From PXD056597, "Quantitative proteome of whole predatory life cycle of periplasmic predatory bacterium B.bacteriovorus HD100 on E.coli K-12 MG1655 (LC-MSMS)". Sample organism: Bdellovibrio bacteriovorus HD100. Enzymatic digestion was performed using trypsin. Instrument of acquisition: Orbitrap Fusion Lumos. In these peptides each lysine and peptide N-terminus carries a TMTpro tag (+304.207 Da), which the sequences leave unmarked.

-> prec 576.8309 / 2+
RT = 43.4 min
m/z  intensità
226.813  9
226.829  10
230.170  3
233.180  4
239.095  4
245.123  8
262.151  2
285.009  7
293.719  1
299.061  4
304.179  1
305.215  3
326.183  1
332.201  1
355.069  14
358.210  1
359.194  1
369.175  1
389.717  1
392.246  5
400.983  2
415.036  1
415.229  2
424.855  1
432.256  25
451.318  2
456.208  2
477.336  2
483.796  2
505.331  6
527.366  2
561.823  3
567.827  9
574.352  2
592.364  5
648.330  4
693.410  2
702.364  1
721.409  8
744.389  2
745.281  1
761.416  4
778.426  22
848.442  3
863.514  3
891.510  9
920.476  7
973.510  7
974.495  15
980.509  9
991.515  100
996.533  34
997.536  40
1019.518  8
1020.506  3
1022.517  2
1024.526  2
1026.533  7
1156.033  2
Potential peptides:
- SISEGLSR	0.99
Modified residues: only the fixed ones
Formula: C42[13C]7H86N12[15N]2O17
Theoretical neutral mass: 1151.6471 Da
Error: +0.1 ppm
Share of listed intensity explained: 28%
Bond coverage: 6 of 7
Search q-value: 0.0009
Protein match: Mannose-1-phosphate guanyltransferase (Bd1685, Q6MME9)
Residues: 72-79
Organism: Bdellovibrio bacteriovorus
Observed mass: 1151.647 Da
Order taken from the database: S7-R8
Peak annotations:
mz,ion
245.123,y2-NH3
262.151,y2
305.215,cleaved tag
358.210,y3-NH3
392.246,b1
415.229,y4-NH3
432.256,y4
477.336,a2
505.331,b2
567.827,prec-H2O^2
574.352,b3-H2O
592.364,b3
648.330,y6
693.410,a4
721.409,b4
744.389,y7-NH3
761.416,y7
778.426,b5
863.514,a6
891.510,b6